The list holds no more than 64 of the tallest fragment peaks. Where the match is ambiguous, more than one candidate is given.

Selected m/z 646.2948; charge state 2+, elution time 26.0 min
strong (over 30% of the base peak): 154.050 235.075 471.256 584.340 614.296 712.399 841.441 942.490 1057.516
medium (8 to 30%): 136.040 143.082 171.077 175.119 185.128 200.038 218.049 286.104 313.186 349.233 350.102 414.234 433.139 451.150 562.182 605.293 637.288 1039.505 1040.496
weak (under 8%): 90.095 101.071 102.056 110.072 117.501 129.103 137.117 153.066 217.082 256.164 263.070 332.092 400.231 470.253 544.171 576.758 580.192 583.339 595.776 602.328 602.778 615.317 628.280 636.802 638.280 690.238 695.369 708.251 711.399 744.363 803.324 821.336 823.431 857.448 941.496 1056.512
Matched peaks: 185.13: y1; 256.16: y2; 313.19: y3; 414.23: y4; 471.26: y5; 584.34: y6; 712.40: y7; 841.44: y8; 942.49: y9; 1057.52: y10; 602.78: y11 2+; 235.08: b2; 350.10: b3; 451.15: b4; 580.19: b5; 708.25: b6; 821.34: b7; 695.37: y7-NH3; 823.43: y8-H2O; 1039.51: y10-H2O; 1040.50: y10-NH3; 171.08: b2-CH4SO; 286.10: b3-CH4SO; 332.09: b3-H2O; 433.14: b4-H2O; 562.18: b5-H2O; 690.24: b6-H2O; 803.32: b7-H2O; 614.30: precursor-CH4SO 2+; 637.29: precursor-H2O 2+; 217.08: int. DT; 263.07: int. M[+15.9949]D; 101.07: imm Q; 102.06: imm E
Candidate peptides:
- SM[+15.9949]DTEQLGTGAR[+10.0083] (secure)
Molecular formula: C43[13C]6H84N12[15N]4O22S | Precursor error: +0.1 ppm | Share of listed intensity explained: 74% | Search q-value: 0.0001 | Organism: Drosophila melanogaster

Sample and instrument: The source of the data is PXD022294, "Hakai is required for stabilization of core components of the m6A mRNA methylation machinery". Sampled organism(s): Drosophila melanogaster. Sample conditions: strain: S2R+; material: cells; silac mix: Hakai knockdown (heavy) vs lacZ control knockdown (light), forward. The protein sample was treated with trypsin for digestion. Instrument: Q Exactive Plus, HCD.